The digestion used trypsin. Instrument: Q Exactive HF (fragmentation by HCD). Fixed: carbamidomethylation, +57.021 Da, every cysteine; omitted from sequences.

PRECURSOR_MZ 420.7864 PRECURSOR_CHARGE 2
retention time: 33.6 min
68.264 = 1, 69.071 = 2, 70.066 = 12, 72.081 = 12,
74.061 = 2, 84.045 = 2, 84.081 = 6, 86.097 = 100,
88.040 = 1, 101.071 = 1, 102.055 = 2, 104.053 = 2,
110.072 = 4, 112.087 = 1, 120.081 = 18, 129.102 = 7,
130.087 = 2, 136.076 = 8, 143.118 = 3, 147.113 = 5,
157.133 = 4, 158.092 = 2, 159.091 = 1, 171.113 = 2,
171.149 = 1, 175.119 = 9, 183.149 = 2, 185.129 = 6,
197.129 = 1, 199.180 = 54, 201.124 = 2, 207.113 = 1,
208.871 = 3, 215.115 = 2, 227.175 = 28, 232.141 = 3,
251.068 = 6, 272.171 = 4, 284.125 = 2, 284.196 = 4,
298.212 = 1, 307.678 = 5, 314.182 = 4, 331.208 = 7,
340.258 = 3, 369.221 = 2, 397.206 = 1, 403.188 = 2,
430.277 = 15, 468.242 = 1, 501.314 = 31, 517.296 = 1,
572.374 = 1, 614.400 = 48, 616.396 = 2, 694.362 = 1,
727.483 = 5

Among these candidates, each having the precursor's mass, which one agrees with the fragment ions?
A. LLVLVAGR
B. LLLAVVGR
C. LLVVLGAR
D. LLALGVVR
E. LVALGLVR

Choose B, LLLAVVGR. Matched b and y ions: 5 for A, 9 for B, 4 for C, 6 for D and 3 for E.

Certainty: 99%
What each peak is: 86.097 is L/I immonium, 199.180 is a2, 614.400 is y6, 501.314 is y5, 227.175 is b2, 430.277 is y4, 72.081 is V immonium, 175.119 is y1, 331.208 is y3, 185.129 is int LA, 727.483 is y7, 157.133 is int LA-CO, 314.182 is y3-NH3, 284.196 is int LAV, 143.118 is int AV-CO, 232.141 is y2, 340.258 is b3, 171.113 is int AV, 215.115 is y2-NH3, 158.092 is y1-NH3, 298.212 is int LLA, 112.087 is R-NH3 immonium